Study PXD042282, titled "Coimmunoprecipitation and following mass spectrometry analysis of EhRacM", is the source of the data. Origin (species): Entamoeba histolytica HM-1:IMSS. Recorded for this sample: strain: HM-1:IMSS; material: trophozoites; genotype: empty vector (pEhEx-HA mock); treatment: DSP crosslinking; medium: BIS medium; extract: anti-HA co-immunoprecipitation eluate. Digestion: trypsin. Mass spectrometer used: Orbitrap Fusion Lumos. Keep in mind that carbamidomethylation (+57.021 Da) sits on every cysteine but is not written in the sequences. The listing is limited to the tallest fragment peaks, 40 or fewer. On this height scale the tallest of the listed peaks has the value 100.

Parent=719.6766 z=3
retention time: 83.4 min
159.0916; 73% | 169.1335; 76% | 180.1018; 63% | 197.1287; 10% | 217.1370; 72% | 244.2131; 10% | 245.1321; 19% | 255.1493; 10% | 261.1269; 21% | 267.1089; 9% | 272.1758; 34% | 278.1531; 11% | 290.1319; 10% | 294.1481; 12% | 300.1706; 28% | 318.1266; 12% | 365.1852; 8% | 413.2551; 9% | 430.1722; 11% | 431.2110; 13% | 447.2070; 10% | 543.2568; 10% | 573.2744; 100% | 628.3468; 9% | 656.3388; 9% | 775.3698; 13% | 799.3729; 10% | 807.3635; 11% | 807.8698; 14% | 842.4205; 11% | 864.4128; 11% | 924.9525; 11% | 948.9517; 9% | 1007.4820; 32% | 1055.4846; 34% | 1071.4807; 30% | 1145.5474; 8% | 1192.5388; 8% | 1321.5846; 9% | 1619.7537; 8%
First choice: IM(+15.99)WLLYEHPEADFFAMK (prob. 0.85); else IMWLLYEHPEADFFAM(+15.99)K (prob. 0.05)
Elemental formula: C103H145N21O26S2
Calculated mass: 2156.0111 Da
Error: -1.5 ppm
Matched intensity: 26%
Cleavages seen: 7 of 16
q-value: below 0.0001
Measured neutral mass: 2156.008 Da
Residues the ladder does not order: I1-M2, L5-Y6, P9-A15, M16-K17
Peak assignments (top candidate): [(159.0916, "imm W"), (197.1287, "b2-CH4SO"), (261.1269, "b2"), (278.1531, "y2"), (413.2551, "int WLL"), (430.1722, "int YEH"), (447.2070, "b3"), (543.2568, "int LYEH"), (799.3729, "y13(2+)"), (948.9517, "y15(2+)"), (1055.4846, "y9"), (1192.5388, "y10"), (1321.5846, "y11")]